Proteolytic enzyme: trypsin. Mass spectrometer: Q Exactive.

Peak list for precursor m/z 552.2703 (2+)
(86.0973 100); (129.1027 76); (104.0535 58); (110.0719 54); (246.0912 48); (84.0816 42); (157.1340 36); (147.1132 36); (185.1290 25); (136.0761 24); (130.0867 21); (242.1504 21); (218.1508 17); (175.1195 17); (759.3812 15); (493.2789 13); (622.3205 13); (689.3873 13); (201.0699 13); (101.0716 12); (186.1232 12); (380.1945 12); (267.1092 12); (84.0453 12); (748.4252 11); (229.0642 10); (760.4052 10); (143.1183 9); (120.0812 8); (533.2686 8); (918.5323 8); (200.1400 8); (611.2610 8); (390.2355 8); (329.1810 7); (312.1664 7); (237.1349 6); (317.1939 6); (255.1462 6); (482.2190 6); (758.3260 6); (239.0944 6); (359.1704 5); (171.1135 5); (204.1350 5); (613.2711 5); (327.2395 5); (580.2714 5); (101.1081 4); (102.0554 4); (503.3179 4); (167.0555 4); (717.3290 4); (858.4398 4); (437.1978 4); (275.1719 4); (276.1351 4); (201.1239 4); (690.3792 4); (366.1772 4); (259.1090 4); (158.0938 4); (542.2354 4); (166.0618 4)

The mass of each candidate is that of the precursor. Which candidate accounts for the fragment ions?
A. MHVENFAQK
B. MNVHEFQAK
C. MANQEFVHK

Choice B (MNVHEFQAK).

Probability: 99%
Identified fragments:
129.10: y1-H2O+
104.05: imm(M)
110.07: imm(H)
246.09: b2+
84.08: imm(K-NH3)
147.11: y1+
130.09: y1-NH3+
218.15: y2+
759.38: y6+
493.28: y4+
622.32: y5+
101.07: imm(Q)
380.19: y6++
84.05: imm(E-H2O)
229.06: b2-NH3+
120.08: imm(F)
200.14: y2-H2O+
611.26: b5+
329.18: y3-NH3+
482.22: b4+
758.33: b6+
101.11: imm(K)
102.06: imm(E)
858.44: y7+
201.12: y2-NH3+
366.18: internal-VHE
542.24: internal-HEFQ